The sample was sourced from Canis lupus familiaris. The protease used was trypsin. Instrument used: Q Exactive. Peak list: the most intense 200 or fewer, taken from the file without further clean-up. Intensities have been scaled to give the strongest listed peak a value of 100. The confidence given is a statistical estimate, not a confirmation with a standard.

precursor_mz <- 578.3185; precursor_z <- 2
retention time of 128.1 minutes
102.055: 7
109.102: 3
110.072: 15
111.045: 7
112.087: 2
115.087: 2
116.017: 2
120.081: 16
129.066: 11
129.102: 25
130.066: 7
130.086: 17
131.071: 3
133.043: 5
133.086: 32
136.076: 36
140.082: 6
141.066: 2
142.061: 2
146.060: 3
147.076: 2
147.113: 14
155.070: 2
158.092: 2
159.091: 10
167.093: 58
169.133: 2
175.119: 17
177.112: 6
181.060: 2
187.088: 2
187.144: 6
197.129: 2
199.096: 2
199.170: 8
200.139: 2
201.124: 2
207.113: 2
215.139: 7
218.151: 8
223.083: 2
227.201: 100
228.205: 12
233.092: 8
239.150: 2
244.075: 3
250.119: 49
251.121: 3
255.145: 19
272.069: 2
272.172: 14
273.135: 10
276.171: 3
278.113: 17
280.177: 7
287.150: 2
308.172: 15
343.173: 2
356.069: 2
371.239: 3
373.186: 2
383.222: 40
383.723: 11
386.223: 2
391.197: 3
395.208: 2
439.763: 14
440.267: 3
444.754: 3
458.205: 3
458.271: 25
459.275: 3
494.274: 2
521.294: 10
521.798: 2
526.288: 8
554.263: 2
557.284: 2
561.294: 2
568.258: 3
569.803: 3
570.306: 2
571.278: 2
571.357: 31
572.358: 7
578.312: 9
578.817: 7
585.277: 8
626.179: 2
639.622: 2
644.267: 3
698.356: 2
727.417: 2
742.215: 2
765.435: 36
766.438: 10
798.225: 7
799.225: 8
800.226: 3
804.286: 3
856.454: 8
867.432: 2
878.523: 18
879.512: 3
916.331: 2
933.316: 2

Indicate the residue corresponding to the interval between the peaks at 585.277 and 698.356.
Observed difference: 113.079. Matching residue: leucine or isoleucine (L/I). Residue mass: 113.084.

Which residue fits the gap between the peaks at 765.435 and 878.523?
It works out to 113.088, which fits leucine or isoleucine (L/I) (residue mass 113.084).

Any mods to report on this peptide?
Yes, it has carbamidomethylation on H4.

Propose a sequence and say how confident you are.
* NYLH[Carbamidomethyl]LSVPR: 90%

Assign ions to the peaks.
250.119 is a2, 383.222 is y6^2+, 765.435 is y6, 136.076 is imm. Y, 571.357 is y5, 458.271 is y4, 255.145 is y2-17, 878.523 is y7, 175.119 is y1, 278.113 is b2, 110.072 is imm. H, 308.172 is internal LH[Carbamidomethyl], 439.763 is y7^2+, 272.172 is y2, 383.723 is y6^2+ iso1, 766.438 is y6 iso1, 521.294 is y8^2+, 578.312 is parent^2+, 585.277 is b4, 578.817 is parent^2+ iso1, 572.358 is y5 iso1, 280.177 is internal LH[Carbamidomethyl]-28, 391.197 is b3, 569.803 is parent-17^2+, 440.267 is y7^2+ iso1, 251.121 is a2 iso1, 459.275 is y4 iso1, 371.239 is y3, 557.284 is a4, 698.356 is b5, 570.306 is parent-17^2+ iso1, 169.133 is internal VP-28, 112.087 is imm. R-17, 201.124 is internal LS, 494.274 is internal H[Carbamidomethyl]LSV, 197.129 is internal VP, 158.092 is y1-17, 867.432 is b7-17, 521.798 is y8^2+ iso1, 373.186 is b3-18

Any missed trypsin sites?
Zero missed sites.

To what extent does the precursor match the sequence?
The mass error is +2.4 ppm, as the calculated m/z is 578.3171.

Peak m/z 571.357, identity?
m/z: 571.357 | Ion: y5 | Description: the last 5 residues (LSVPR), charge 1+

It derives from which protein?
Complement C3 (C3, Q2UVX4, Bos taurus), residues 452 to 460; the same sequence is also encoded elsewhere (other genes: 1).